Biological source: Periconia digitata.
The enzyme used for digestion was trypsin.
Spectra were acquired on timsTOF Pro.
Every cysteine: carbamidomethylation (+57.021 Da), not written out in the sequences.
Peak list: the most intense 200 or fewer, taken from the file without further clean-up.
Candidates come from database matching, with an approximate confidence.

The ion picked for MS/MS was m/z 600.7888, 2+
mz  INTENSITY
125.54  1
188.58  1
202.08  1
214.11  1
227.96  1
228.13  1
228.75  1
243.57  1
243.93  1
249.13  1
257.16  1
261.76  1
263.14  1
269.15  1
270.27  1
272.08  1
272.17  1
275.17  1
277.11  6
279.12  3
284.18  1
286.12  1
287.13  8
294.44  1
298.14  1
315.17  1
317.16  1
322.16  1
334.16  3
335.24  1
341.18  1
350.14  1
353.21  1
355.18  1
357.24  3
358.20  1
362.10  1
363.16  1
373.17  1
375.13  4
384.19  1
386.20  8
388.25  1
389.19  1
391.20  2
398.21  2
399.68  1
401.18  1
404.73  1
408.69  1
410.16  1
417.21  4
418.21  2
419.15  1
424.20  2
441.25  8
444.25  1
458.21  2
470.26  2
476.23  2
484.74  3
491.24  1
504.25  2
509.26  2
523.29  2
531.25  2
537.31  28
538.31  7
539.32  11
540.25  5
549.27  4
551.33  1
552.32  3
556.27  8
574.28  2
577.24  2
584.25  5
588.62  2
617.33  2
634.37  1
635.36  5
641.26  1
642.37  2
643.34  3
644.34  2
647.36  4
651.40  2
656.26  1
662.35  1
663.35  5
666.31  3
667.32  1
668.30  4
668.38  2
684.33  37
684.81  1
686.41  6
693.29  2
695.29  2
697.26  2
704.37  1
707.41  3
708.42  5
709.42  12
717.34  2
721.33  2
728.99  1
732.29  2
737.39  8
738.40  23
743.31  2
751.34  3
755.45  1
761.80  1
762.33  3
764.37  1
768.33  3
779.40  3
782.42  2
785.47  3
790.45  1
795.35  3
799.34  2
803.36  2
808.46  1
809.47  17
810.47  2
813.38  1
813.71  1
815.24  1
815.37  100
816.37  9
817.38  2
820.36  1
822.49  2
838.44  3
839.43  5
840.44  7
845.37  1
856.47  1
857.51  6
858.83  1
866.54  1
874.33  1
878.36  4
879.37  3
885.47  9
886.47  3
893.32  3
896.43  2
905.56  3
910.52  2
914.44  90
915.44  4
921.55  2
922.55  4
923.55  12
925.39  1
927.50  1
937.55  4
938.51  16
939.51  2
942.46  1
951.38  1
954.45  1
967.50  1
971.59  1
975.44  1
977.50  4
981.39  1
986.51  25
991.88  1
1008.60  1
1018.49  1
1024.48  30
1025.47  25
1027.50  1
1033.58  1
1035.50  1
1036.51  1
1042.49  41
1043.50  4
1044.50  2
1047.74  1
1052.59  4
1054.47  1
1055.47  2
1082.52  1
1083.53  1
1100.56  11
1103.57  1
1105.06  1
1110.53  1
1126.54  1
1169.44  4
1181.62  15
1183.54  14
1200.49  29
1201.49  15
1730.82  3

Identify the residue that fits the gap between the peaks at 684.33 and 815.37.
The gap comes to 131.04. The residue that fits is methionine (M), residue mass 131.04.

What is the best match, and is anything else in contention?
SAQVMQDFFK 0.99

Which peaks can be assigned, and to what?
y3+ 441.25
y4+ 556.27
y5+ 684.33
y6+ 815.37
y7+ 914.44
y8+ 1042.49
b3+ 287.13
b4+ 386.20
b9+ 1054.47
y5-H2O+ 666.31
y5-NH3++ 334.16
y7-H2O+ 896.43
y8-H2O+ 1024.48
y8-NH3+ 1025.47
b7-NH3+ 743.31
int(MQD) 375.13
y5-H2O+ M+1 667.32
y6+ M+1 816.37
y6+ M+2 817.38
y7+ M+1 915.44
y8+ M+1 1043.50
y8+ M+2 1044.50

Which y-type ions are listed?
y3, y4, y5, y6, y7 and y8.